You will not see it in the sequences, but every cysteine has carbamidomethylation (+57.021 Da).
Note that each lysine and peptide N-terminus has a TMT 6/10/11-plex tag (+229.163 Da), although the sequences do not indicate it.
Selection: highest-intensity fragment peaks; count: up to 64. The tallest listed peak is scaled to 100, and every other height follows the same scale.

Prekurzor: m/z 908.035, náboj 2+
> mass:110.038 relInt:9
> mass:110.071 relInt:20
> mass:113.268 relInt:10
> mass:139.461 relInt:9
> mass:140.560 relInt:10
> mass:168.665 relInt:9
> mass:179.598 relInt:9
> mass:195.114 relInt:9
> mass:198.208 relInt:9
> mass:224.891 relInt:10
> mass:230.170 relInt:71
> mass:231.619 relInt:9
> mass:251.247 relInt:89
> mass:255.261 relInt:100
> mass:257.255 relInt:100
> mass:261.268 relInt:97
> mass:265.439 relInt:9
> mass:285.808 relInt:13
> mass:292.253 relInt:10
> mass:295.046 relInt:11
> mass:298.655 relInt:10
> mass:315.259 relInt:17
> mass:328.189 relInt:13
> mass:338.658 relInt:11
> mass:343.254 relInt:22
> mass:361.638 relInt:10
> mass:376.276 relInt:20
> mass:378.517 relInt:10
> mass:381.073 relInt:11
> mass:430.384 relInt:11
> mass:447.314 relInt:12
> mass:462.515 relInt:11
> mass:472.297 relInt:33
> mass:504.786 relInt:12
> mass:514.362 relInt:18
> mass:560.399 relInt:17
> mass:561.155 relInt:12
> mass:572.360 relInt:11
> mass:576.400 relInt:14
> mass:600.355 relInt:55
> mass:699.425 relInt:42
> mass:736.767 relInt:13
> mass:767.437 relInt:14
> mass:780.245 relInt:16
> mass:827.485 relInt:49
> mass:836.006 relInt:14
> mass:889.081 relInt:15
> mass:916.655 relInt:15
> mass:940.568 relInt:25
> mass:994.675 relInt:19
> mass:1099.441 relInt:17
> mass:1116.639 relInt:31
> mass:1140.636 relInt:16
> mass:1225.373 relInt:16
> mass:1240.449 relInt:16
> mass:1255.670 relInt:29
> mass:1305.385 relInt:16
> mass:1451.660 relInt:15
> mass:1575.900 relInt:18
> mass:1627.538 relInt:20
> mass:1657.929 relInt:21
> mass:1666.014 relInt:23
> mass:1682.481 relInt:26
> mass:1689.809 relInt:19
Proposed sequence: LEQVQLAEDLAK
Confidence in the match: very high, 99%
Modifications: only the fixed ones
Chemical formula: C75[13C]8H141N17[15N]2O25
Monoisotopic mass: 1814.0555 Da
Bond coverage: 10 of 11
Protein's organism: Mytilus galloprovincialis
Annotated peaks:
376.276,y1
447.314,y2
560.399,y3
1116.639,y8
343.254,b1
472.297,b2
600.355,b3
699.425,b4
827.485,b5
940.568,b6
1140.636,b8
1255.670,b9
315.259,a1
572.360,a3
230.170,tag ion

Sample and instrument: The biological source of the sample is Mytilus galloprovincialis. Recorded for this sample: run type: fraction series; material: gills; mixed conditions: control, solvent control (acetone) and TDCPP 10 µg/L at 7 and 28 days; extract: high pH reversed-phase peptide fraction; fraction: fraction 4. The digest was prepared with trypsin. MS/MS acquired on LTQ Orbitrap Elite.